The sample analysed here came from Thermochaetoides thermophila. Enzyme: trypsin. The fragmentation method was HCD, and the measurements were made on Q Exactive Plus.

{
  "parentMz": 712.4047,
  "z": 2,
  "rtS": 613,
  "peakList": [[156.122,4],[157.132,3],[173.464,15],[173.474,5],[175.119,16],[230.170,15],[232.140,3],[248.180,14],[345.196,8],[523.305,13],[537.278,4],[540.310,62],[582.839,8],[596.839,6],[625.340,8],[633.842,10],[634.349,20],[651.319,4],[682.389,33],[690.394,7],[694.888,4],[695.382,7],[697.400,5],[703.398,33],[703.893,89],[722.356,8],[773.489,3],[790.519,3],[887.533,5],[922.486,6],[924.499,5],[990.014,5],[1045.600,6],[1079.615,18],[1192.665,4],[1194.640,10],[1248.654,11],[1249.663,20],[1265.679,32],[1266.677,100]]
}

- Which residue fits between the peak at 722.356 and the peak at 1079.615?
  A gap of 357.259 fits lysine (K) with a TMT 6/10/11-plex tag, residue mass 357.258.

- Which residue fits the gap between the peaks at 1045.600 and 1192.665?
  Gap of 147.065 observed, consistent with residue mass 147.068 for phenylalanine (F).

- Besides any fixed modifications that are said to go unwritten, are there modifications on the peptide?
  Yes; a TMT 6/10/11-plex tag on the N-terminus and a TMT 6/10/11-plex tag on K2.

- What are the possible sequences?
  [+229.1629]-DK[+229.1629]ANASFGR
Estimated probability: 99%

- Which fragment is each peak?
  703.89 is precursor-NH3²⁺, 540.31 is y8²⁺, 703.40 is precursor-H2O²⁺, 1079.62 is y8, 175.12 is y1, 230.17 is cleaved tag, 523.31 is b6²⁺, 345.20 is b1, 722.36 is y7, 596.84 is b7²⁺, 1045.60 is b6, 887.53 is b4, 1192.67 is b7, 537.28 is y5, 651.32 is y6, 773.49 is b3, 232.14 is y2

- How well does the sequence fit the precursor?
  The m/z should be 712.4065 in theory, so the error is -2.6 ppm.